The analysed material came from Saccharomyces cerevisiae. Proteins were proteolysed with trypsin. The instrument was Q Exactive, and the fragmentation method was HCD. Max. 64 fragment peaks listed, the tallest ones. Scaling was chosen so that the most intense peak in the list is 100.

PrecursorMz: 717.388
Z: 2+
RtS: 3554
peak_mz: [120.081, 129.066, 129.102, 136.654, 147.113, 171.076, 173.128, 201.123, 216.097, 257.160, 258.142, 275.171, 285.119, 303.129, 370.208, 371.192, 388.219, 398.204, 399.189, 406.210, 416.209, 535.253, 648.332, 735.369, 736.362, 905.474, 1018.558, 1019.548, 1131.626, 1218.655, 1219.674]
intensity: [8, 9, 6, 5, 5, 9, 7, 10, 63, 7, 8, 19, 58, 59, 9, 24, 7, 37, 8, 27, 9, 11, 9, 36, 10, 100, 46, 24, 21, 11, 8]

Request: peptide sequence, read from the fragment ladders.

The 2+ precursor ion, m/z 717.388, has neutral mass 1432.761 Da.

Take water plus a proton (19.018) as the start and read the y series from the C-terminus:
y1 147.113: +128.095 = K
y2 275.171: +128.058 = Q
y3 406.210: +131.039 = M
y4 535.253: +129.043 = E
y5 648.332: +113.079 = L/I
y6 735.369: +87.037 = S
y8 905.474: +170.105 = tentatively A + V, or G + L/I, order unknown
y9 1018.558: +113.084 = L/I
Delta (MH+ - last y): 415.21 = a gap, not read here

b series | from N-terminus | start H+ (1.007):
b2 216.097: +215.090 = tentatively N + T, or Q + S, order unknown
b3 303.129: +87.032 = S
b4 416.209: +113.080 = L/I

These steps get as far as [gap 215.090]SLL[gap 170.105]SLEMQK, leaving the gaps open. Each L may be isoleucine.

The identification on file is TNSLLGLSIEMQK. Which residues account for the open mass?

TN accounts for the 215.090 gap (calc. 215.091).
GL accounts for the 170.105 gap (calc. 170.106).
Its calculated mass is 1432.760 Da, and the precursor gives 1432.761.

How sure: 99%
Peak identities:
129.102 y1-H2O
147.113 y1
173.128 internal SL-CO
201.123 internal SL
216.097 b2
257.160 y2-H2O
258.142 y2-NH3
275.171 y2
285.119 b3-H2O
303.129 b3
388.219 a4
398.204 b4-H2O
399.189 b4-NH3
406.210 y3
416.209 b4
535.253 y4
648.332 y5
735.369 y6
905.474 y8
1018.558 y9